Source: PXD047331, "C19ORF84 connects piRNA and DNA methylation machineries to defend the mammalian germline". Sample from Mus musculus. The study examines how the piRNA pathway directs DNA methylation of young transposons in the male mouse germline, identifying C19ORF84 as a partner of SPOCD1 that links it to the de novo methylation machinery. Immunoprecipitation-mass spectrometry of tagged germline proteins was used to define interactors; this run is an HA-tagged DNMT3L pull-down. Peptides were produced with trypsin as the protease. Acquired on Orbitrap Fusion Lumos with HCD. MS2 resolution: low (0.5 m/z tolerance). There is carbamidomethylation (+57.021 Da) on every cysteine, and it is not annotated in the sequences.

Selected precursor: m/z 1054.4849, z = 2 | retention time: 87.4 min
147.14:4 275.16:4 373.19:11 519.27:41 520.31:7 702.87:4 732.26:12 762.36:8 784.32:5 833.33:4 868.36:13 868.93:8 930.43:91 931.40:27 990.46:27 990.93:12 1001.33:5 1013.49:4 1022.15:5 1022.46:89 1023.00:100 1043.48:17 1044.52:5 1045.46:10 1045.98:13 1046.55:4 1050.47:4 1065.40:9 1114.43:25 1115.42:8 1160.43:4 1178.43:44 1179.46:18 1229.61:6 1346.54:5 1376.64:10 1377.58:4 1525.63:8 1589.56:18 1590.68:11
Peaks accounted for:
m/z 147.14: y1 +K
m/z 275.16: y2 +Q
m/z 519.27: y4 +PF
m/z 762.36: y7 +GGE
m/z 833.33: y8 +A
m/z 930.43: y9 +P
m/z 1043.48: y10 +I
m/z 1229.61: y12 +SV
m/z 1376.64: y13 +M[Oxidation]
m/z 868.36: y16^2 +PM[Oxidation]D
m/z 990.46: y18^2 +DE
m/z 373.19: b3 +KDE
m/z 732.26: b6 +PM[Oxidation]D
m/z 1065.40: b9 +M[Oxidation]SV
m/z 1178.43: b10 +I
m/z 1346.54: b12 +PA
m/z 1589.56: b15 +GGE
m/z 1160.43: b10-H2O
m/z 1045.46: precursor-H2O^2
m/z 520.31: y4 isotope
m/z 931.40: y9 isotope
m/z 1044.52: y10 isotope
m/z 1179.46: b10 isotope
m/z 1377.58: y13 isotope
m/z 1590.68: b15 isotope
Candidate: KDEPM[Oxidation]DM[Oxidation]SVIPAGGEPFQK
Confidence in the match: confident
PTMs: oxidation on M5 and oxidation on M7
Molecular formula: C90H142N22O32S2
Calculated monoisotopic mass: 2106.9602 Da
Share of listed intensity explained: 58%
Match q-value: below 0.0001
Neutral mass: 2106.955 Da